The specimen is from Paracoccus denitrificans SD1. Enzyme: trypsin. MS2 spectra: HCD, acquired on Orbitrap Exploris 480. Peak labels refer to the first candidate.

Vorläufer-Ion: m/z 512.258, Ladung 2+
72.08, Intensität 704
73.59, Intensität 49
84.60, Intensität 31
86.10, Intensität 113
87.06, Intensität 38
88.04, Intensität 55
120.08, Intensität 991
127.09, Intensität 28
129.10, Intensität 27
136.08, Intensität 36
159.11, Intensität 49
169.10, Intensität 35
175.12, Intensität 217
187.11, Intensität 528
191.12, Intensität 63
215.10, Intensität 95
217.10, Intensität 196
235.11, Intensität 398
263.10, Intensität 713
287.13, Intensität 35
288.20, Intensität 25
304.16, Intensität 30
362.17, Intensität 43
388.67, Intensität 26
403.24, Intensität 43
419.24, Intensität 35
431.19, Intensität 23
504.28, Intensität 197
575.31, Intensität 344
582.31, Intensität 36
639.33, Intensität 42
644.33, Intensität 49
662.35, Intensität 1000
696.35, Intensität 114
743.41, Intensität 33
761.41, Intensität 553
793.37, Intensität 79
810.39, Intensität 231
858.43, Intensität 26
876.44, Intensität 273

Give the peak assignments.
175.12 y1 +R, 304.16 y2 +E, 504.28 y4 +TV, 575.31 y5 +A, 662.35 y6 +S, 761.41 y7 +V, 876.44 y8 +D, 263.10 b2 +FD, 362.17 b3 +V, 287.13 y2-NH3, 644.33 y6-H2O, 743.41 y7-H2O, 858.43 y8-H2O, 431.19 b4-H2O, 235.11 a2, 159.11 VS-CO internal, 169.10 VS-H2O internal, 187.11 VS internal, 72.08 imm V, 88.04 imm D, 120.08 imm F

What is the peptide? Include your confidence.
  FDVSATVER | 0.99
Further peaks fit a co-eluting peptide: DVNGGYMLR (2+, m/z 512.75): 215.10 b2, 288.20 y2, 419.24 y3, 582.31 y4, 639.33 y5, 696.35 y6, 810.39 y7